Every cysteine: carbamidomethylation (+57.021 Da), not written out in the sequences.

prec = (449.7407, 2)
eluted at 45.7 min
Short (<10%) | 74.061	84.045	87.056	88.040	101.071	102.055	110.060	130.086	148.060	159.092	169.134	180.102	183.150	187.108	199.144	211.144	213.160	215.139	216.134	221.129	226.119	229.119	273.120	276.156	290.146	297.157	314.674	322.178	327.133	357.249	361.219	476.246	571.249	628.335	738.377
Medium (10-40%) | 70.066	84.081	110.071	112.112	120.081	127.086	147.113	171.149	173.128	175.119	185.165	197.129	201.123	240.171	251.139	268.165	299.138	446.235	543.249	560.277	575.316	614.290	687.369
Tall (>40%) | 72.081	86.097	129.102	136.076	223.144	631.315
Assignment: (+26)-QLANGVDR
Reliability: likely, 70%
Measured neutral mass: 897.467 Da
Matched peaks: 175.119 y1 | 290.146 y2 | 446.235 y4 | 560.277 y5 | 631.315 y6 | 268.165 b2 | 273.120 y2-NH3 | 543.249 y5-NH3 | 614.290 y6-NH3 | 251.139 b2-NH3 | 322.178 b3-NH3 | 127.086 a1 | 240.171 a2 | 72.081 imm. V | 84.045 imm. Q-NH3 | 86.097 imm. L/I | 87.056 imm. N | 88.040 imm. D | 101.071 imm. Q

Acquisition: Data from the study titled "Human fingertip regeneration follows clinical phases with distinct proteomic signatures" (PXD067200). The origin of the sample is Homo sapiens. The digestion used trypsin. The instrument in this experiment was Q Exactive HF.